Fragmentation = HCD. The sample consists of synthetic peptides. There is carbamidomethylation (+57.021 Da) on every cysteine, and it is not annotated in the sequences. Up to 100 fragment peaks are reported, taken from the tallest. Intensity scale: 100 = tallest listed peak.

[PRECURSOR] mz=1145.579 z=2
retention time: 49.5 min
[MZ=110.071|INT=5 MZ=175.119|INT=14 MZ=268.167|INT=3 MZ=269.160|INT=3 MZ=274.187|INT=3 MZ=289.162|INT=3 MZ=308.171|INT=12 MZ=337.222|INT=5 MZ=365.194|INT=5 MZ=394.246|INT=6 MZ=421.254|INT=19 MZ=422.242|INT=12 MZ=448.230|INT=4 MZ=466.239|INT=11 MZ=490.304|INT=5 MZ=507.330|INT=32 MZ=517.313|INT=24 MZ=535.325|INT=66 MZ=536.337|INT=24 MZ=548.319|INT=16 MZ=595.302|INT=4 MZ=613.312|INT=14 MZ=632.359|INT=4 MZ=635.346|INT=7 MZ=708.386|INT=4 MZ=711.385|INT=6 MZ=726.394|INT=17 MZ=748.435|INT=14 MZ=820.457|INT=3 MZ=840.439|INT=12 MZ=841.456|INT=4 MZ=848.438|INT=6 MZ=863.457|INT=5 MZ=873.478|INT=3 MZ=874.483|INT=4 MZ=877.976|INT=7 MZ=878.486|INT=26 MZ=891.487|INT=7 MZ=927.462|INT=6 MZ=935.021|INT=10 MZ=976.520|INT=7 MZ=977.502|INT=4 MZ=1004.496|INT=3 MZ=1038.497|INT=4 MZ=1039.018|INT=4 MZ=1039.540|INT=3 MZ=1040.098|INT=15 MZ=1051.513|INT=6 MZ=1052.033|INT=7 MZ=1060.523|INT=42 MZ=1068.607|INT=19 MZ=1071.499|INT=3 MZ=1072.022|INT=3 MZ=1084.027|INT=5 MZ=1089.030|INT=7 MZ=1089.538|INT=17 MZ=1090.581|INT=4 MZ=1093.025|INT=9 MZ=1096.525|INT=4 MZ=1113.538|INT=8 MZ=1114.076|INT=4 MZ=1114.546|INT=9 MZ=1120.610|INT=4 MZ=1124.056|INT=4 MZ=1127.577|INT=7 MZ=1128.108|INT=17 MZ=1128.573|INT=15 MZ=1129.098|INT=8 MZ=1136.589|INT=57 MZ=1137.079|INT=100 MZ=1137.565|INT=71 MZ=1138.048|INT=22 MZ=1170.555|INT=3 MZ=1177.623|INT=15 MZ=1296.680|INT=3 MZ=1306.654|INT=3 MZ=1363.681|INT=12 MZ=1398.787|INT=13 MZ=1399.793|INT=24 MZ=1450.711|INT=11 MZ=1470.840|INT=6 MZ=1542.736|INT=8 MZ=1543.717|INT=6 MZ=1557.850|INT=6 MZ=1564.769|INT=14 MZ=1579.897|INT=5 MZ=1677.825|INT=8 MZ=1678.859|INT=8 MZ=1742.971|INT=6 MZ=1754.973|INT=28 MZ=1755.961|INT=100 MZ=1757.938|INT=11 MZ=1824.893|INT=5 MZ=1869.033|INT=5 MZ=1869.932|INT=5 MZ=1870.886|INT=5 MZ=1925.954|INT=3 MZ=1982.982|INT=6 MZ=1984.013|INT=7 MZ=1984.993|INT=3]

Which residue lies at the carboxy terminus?
Arginine, R.

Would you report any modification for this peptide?
No, none to report.

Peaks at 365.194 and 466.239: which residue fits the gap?
The spacing comes out at 101.045. That corresponds to threonine (T), residue mass 101.048.

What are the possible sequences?
IGHGTFLNSGEGGSLDLVDFVR, 99%

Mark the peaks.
{"110.071": "imm(H)", "175.119": "y1", "274.187": "y2", "308.171": "b3", "365.194": "b4", "421.254": "y3", "448.230": "b5-H2O", "466.239": "b5", "595.302": "b6-H2O", "613.312": "b6", "635.346": "y5", "708.386": "b7-H2O", "726.394": "b7", "748.435": "y6", "840.439": "b8", "863.457": "y7", "927.462": "b9", "1051.513": "y20-H2O++", "1060.523": "y20++", "1089.030": "y21++", "1089.538": "y21++ iso1", "1096.525": "b11-NH3", "1113.538": "b11", "1114.546": "b11 iso1", "1120.610": "y10", "1136.589": "precursor-H2O++", "1137.079": "precursor-NH3++", "1170.555": "b12", "1177.623": "y11", "1306.654": "y12", "1363.681": "y13", "1450.711": "y14", "1542.736": "b16", "1564.769": "y15", "1677.825": "y16", "1824.893": "y17", "1869.932": "b19", "1925.954": "y18", "1982.982": "y19"}

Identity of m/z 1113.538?
The ion observed at m/z 1113.538 is b11. It represents the first 11 residues (IGHGTFLNSGE), charge 1+.

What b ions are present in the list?
b3, b4, b5, b6, b7, b8, b9, b11, b12, b16 and b19.

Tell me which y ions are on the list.
y1, y2, y3, y5, y6, y7, y10, y11, y12, y13, y14, y15, y16, y17, y18, y19, y20 and y21.